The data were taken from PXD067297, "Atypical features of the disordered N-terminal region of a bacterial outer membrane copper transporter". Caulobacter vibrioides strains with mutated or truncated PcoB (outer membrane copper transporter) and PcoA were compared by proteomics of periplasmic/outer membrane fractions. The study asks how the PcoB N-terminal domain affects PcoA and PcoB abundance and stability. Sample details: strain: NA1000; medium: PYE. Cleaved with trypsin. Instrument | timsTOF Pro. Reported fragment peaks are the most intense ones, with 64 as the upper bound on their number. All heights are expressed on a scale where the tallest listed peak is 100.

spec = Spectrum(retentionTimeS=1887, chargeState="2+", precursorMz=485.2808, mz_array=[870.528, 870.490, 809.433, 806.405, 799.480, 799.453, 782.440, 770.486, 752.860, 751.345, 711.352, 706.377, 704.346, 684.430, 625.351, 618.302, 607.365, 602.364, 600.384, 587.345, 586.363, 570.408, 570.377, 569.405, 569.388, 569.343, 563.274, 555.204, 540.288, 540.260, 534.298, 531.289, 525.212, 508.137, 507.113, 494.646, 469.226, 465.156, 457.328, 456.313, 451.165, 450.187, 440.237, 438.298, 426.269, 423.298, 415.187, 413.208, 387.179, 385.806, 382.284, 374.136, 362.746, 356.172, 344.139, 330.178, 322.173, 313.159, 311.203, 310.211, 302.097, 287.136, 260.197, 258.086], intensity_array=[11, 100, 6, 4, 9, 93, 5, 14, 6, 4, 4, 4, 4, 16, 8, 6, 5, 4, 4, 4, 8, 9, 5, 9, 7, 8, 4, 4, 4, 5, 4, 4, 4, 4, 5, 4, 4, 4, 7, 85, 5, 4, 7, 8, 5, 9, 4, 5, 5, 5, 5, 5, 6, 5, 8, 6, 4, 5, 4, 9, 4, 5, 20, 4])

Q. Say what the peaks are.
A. 260.197 y2, 456.313 y4, 569.405 y5, 684.430 y6, 799.453 y7, 870.490 y8, 782.440 y7-NH3, 302.097 internal-ADD, 310.211 internal-IPV, 423.298 internal-IPVL

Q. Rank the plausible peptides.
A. VADDIPVLK, 0.99

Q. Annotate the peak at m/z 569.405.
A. That peak, m/z 569.405, is y5: the last 5 residues (IPVLK), charge 1+.

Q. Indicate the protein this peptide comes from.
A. Methylmalonyl-CoA mutase (CCNA_02459, A0A0H3C9U4), residues 463 to 471.